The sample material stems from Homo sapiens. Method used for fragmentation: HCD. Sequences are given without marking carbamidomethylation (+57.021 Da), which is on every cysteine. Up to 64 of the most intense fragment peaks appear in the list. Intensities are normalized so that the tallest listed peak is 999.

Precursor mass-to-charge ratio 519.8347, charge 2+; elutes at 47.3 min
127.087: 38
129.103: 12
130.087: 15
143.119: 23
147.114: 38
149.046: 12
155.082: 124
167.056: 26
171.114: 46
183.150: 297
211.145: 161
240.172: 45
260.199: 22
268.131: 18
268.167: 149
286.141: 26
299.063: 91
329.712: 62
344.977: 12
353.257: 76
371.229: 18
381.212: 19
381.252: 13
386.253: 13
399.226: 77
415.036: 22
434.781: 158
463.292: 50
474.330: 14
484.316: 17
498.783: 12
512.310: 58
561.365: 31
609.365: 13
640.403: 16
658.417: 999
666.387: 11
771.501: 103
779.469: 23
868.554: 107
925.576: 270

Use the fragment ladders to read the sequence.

The neutral mass of the precursor (m/z 519.8347, 2+) is 1037.655 Da.

Take water plus a proton (19.018) as the start and read the y series from the C-terminus:
y1 147.114: +128.096 = K
y2 260.199: +113.085 = L/I
y4 474.330: +214.131 = a gap that could be L/I + T
y5 561.365: +87.035 = S
y6 658.417: +97.052 = P
y7 771.501: +113.084 = L/I
y8 868.554: +97.053 = P
y9 925.576: +57.022 = G
Gap from the last y ion to MH+: 113.09 = L/I

b ladder from the N-terminus, baseline proton = 1.007:
b2 171.114: +170.107 = a gap that could be A + V, or G + L/I
b3 268.167: +97.053 = P
b4 381.252: +113.085 = L/I
b? 666.387: +285.135 = a gap that could be E + R, or V + W
b? 779.469: +113.082 = L/I
From the final b ion to the full peptide (MH+, water subtracted): 241.18 = a gap that could be K + L/I

Joining the ladders at b 666.387 and y 474.330: 101.05 = T

IGPLPSTLIK is the matched peptide, and its calculated mass is 1037.648 Da. The steps do not tell L from I, so the letters chosen there are not shown by the ladders.

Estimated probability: 99%
Peak annotations: 127.087 -> internal GP-CO; 129.103 -> y1-H2O+; 130.087 -> y1-NH3+; 143.119 -> a2+; 147.114 -> y1+; 155.082 -> internal GP; 171.114 -> b2+; 183.150 -> internal PL-CO; 211.145 -> internal PL; 240.172 -> a3+; 260.199 -> y2+; 268.131 -> internal PST-H2O; 268.167 -> b3+; 286.141 -> internal PST; 329.712 -> y6++; 353.257 -> a4+; 381.252 -> b4+; 386.253 -> y7++; 399.226 -> internal LPST; 434.781 -> y8++; 463.292 -> y9++; 474.330 -> y4+; 512.310 -> internal PSTLI; 561.365 -> y5+; 609.365 -> internal PLPSTL; 640.403 -> y6-H2O+; 658.417 -> y6+; 666.387 -> b7+; 771.501 -> y7+; 779.469 -> b8+; 868.554 -> y8+; 925.576 -> y9+